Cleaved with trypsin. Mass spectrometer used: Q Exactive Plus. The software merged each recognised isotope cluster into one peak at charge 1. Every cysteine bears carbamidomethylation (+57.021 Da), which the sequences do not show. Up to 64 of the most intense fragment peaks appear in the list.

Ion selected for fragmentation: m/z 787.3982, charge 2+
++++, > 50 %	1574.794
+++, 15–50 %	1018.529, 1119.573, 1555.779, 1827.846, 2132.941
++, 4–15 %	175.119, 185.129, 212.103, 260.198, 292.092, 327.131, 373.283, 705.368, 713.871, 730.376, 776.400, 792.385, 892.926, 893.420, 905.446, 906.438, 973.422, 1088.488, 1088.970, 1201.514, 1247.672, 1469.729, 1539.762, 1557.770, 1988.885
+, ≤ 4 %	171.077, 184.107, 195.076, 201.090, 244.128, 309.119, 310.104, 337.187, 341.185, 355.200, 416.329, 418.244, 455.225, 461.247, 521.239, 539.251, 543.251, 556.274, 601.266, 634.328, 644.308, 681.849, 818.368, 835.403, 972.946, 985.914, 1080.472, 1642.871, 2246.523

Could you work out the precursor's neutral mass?
The value is 1572.782 Da, the product of (m/z − 1.00728) and 2.

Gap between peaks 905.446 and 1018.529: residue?
The distance between the peaks is 113.083, which fits the residue mass of leucine or isoleucine (L/I), 113.084.

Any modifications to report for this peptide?
No, nothing to report.

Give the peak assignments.
a2 at 184.107 | b2-NH3 at 195.076 | b2 at 212.103 | y2 at 260.198 | b3-H2O at 309.119 | b3-NH3 at 310.104 | b3 at 327.131 | int. PDK at 341.185 | y3 at 373.283 | b4 at 455.225 | b5-NH3 at 539.251 | b5 at 556.274 | b11 2+ at 601.266 | y12 2+ at 681.849 | y6 at 705.368 | y13 2+ at 730.376 | y7 at 776.400 | y8 at 905.446 | y9 at 1018.529 | y10 at 1119.573 | b11 at 1201.514 | y11 at 1247.672

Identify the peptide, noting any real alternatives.
1. NPDKTLEAGCDILK (prob. 99%)

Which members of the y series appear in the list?
y2, y3, y6, y7, y8, y9, y10, y11, y12 and y13.

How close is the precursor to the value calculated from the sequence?
The error is +0.1 ppm relative to the theoretical m/z of 787.3982.

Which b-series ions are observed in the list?
b2, b3, b4, b5 and b11.

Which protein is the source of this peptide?
Beta sliding clamp (TUM16652_31070, A0ABD0BTE7), residues 251 to 264.